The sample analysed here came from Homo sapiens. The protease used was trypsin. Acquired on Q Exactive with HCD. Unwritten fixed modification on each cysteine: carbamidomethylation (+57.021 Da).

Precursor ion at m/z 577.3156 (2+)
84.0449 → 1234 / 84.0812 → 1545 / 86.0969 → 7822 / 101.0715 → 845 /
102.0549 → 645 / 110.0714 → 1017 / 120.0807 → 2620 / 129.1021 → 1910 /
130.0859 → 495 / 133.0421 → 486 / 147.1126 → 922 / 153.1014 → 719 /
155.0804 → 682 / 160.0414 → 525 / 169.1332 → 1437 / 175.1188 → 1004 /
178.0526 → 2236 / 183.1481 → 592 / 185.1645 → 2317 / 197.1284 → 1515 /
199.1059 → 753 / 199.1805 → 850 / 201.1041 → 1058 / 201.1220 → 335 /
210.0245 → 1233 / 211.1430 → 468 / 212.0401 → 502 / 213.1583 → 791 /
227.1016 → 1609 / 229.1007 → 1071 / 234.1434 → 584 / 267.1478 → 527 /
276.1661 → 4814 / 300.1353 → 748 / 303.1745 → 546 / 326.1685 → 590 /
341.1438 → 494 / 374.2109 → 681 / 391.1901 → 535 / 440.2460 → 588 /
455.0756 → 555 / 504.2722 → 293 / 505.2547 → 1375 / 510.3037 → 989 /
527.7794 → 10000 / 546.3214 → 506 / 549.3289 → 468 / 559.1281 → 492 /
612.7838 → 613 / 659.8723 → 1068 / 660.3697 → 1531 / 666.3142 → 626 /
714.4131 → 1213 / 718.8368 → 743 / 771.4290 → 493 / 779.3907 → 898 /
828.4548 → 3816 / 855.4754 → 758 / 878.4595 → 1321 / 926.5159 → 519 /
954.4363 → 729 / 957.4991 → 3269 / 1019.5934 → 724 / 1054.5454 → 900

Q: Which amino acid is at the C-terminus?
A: Arginine [R].

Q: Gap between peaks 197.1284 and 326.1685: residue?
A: Observed 129.0401, residue mass 129.0426, matched to glutamate (E).

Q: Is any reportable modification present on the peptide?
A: No, none.

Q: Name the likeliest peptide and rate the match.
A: VPEGGPLLDTR
Assignment confidence: 99%

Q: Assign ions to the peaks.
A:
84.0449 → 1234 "immonium E-H2O" / 84.0812 → 1545 "n/a" / 86.0969 → 7822 "immonium L/I" / 101.0715 → 845 "n/a" /
102.0549 → 645 "immonium E" / 110.0714 → 1017 "n/a" / 120.0807 → 2620 "n/a" / 129.1021 → 1910 "n/a" /
130.0859 → 495 "n/a" / 133.0421 → 486 "n/a" / 147.1126 → 922 "n/a" / 153.1014 → 719 "n/a" /
155.0804 → 682 "int GP" / 160.0414 → 525 "n/a" / 169.1332 → 1437 "a(2)" / 175.1188 → 1004 "y(1)" /
178.0526 → 2236 "n/a" / 183.1481 → 592 "int PL-CO" / 185.1645 → 2317 "n/a" / 197.1284 → 1515 "b(2)" /
199.1059 → 753 "int PE-CO" / 199.1805 → 850 "n/a" / 201.1041 → 1058 "n/a" / 201.1220 → 335 "n/a" /
210.0245 → 1233 "n/a" / 211.1430 → 468 "int PL" / 212.0401 → 502 "n/a" / 213.1583 → 791 "n/a" /
227.1016 → 1609 "int PE" / 229.1007 → 1071 "n/a" / 234.1434 → 584 "n/a" / 267.1478 → 527 "n/a" /
276.1661 → 4814 "y(2)" / 300.1353 → 748 "n/a" / 303.1745 → 546 "n/a" / 326.1685 → 590 "b(3)" /
341.1438 → 494 "int PEGG" / 374.2109 → 681 "n/a" / 391.1901 → 535 "y(3)" / 440.2460 → 588 "n/a" /
455.0756 → 555 "n/a" / 504.2722 → 293 "y(4)" / 505.2547 → 1375 "n/a" / 510.3037 → 989 "n/a" /
527.7794 → 10000 "y(10)++" / 546.3214 → 506 "n/a" / 549.3289 → 468 "n/a" / 559.1281 → 492 "n/a" /
612.7838 → 613 "n/a" / 659.8723 → 1068 "n/a" / 660.3697 → 1531 "n/a" / 666.3142 → 626 "n/a" /
714.4131 → 1213 "y(6)" / 718.8368 → 743 "n/a" / 771.4290 → 493 "y(7)" / 779.3907 → 898 "n/a" /
828.4548 → 3816 "y(8)" / 855.4754 → 758 "n/a" / 878.4595 → 1321 "b(9)" / 926.5159 → 519 "n/a" /
954.4363 → 729 "n/a" / 957.4991 → 3269 "y(9)" / 1019.5934 → 724 "n/a" / 1054.5454 → 900 "y(10)"

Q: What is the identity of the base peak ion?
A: m/z 527.7794 corresponds to y(10)++, i.e. the last 10 residues (PEGGPLLDTR), charge 2+.

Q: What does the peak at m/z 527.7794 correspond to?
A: At m/z 527.7794 the ion is y(10)++, which denotes the last 10 residues (PEGGPLLDTR), charge 2+.